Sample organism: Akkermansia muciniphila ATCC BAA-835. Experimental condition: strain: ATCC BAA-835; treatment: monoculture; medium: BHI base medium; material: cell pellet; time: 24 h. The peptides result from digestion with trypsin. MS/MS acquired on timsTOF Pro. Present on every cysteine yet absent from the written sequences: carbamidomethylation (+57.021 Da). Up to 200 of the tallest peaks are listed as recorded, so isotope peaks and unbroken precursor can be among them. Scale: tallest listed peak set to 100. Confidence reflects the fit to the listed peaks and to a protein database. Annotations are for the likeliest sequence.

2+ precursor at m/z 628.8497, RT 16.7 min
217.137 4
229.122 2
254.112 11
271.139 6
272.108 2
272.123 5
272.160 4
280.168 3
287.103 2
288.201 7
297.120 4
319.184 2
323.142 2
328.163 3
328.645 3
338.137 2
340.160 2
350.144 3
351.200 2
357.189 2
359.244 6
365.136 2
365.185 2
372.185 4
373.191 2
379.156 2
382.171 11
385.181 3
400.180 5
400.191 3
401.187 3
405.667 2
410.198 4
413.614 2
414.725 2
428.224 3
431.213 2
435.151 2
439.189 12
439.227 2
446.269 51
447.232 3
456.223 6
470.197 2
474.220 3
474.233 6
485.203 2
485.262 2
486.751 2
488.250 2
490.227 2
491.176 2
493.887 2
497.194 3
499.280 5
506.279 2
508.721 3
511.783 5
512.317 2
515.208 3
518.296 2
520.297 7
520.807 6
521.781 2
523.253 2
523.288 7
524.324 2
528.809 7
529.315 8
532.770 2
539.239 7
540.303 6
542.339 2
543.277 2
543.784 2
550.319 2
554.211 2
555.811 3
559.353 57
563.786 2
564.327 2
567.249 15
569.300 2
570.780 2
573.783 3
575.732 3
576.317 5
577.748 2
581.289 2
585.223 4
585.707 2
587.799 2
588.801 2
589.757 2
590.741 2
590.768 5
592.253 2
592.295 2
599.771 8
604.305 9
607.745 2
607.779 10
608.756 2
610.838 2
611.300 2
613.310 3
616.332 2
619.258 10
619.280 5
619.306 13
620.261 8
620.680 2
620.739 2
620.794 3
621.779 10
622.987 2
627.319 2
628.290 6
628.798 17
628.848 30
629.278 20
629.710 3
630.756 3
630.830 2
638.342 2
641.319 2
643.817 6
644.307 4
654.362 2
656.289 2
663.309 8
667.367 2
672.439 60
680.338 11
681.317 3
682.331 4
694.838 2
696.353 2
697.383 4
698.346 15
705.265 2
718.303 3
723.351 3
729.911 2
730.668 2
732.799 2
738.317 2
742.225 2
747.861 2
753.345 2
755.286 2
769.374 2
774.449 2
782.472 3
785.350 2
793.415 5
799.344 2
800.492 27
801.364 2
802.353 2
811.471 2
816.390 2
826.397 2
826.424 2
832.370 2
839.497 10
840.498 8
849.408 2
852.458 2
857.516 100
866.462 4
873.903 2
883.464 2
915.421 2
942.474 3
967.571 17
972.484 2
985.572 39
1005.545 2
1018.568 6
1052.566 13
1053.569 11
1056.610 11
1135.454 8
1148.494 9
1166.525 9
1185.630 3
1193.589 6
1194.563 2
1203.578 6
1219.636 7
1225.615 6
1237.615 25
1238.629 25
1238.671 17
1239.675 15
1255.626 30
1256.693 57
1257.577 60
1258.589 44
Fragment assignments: 254.112 [b3-H2O]; 271.139 [internal AAQ]; 272.123 [b3]; 272.160 [internal LSA]; 288.201 [y2]; 372.185 [a4]; 382.171 [b4-H2O]; 385.181 [internal AQGQ]; 400.180 [b4]; 401.187 [b4 M+1]; 439.189 [b5-H2O]; 446.269 [y4]; 520.297 [y10-NH3²⁺]; 528.809 [y10²⁺]; 529.315 [y10²⁺ M+1]; 555.811 [y11-NH3²⁺]; 559.353 [y5]; 564.327 [y11²⁺]; 567.249 [b6-H2O]; 628.848 [precursor²⁺]; 672.439 [y6]; 680.338 [b7-H2O]; 681.317 [b7-NH3]; 698.346 [b7]; 793.415 [b8-H2O]; 800.492 [y7]; 839.497 [y8-H2O]; 840.498 [y8-H2O M+1]; 857.516 [y8]; 967.571 [y9-H2O]; 985.572 [y9]; 1056.610 [y10]; 1256.693 [precursor]
What it could be:
1. EAAQGQLLSAIR	0.99
PTMs: none; Calculated monoisotopic mass: 1255.6884 Da; Mass error: -2.9 ppm; Matched intensity: 44%; Bonds covered: 9 of 11; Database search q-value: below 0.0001; Source protein: TPR repeat-containing protein (Amuc_0316, B2UMV2); Residues: 203-214; Neutral mass: 1255.685 Da